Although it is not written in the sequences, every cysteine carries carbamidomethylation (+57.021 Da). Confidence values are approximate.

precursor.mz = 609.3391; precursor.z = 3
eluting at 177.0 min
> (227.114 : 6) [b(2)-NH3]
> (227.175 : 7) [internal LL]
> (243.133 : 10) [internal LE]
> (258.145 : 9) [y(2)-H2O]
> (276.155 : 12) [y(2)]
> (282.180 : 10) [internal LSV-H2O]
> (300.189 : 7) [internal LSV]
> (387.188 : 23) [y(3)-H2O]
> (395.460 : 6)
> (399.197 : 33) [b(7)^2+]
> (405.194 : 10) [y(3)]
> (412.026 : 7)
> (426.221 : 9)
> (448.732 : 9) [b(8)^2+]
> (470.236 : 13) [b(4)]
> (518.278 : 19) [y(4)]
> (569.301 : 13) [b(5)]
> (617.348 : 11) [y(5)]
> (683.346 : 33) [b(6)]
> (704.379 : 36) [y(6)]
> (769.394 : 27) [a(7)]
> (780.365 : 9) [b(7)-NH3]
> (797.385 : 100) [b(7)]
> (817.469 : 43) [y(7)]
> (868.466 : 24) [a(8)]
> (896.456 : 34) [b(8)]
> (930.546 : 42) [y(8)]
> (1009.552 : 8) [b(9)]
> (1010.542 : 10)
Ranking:
  SRPEVNNVLLSVLEEK (confident, 99%)
Mods: none
Explained intensity: 95%
Cleavages seen: 11 of 15
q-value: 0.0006
Neutral mass: 1824.995 Da

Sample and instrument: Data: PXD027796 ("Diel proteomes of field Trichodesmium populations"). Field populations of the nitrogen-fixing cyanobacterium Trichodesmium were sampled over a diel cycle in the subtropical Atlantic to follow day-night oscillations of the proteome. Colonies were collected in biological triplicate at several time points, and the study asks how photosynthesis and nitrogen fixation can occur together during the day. The sample: organism: Trichodesmium; material: colonies of mixed morphology; setting: open ocean surface, subtropical Atlantic; extract: SDS protein extract, tryptic digest. Enzyme: trypsin. Run on Q Exactive HF.